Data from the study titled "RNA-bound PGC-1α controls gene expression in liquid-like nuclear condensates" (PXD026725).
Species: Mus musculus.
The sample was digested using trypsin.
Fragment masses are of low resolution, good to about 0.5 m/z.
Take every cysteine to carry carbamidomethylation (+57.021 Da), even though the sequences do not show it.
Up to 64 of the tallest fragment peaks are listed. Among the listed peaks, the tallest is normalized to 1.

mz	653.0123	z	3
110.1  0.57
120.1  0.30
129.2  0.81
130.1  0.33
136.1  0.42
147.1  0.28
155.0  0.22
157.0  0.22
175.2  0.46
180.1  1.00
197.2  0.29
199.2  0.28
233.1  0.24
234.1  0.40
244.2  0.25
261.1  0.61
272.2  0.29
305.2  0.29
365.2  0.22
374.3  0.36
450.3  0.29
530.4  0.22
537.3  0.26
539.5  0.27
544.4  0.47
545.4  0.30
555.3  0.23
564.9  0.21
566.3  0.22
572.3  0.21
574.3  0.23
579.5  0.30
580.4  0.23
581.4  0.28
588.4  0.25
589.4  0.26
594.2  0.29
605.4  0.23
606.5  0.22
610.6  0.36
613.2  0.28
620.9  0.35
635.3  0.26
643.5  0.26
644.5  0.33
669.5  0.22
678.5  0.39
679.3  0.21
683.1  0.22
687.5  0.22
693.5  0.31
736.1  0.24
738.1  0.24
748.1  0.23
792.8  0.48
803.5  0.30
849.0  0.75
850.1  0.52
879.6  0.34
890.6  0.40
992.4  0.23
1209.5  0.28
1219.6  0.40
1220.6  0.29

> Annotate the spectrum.
- 110.1: Imm-H
- 129.2: y1-H2O
- 136.1: Imm-Y
- 147.1: y1
- 233.1: a2
- 234.1: y2
- 261.1: b2
- 305.2: y3
- 374.3: b3
- 581.4: y5
- 610.6: y12 2+
- 678.5: y6
- 736.1: y14 2+
- 792.8: y15 2+
- 849.0: y16 2+
- 879.6: y9
- 1219.6: y12
- 1220.6: y12 isotope

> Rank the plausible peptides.
IM(+15.99)ILNHPDKGGSPYLASK
Conf.: 0.99

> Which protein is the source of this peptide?
DnaJ homolog subfamily C member 15 (Dnajc15, Q78YY6), residues 117 to 134.

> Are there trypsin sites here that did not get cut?
The enzyme failed to cut after K9, giving a count of 1.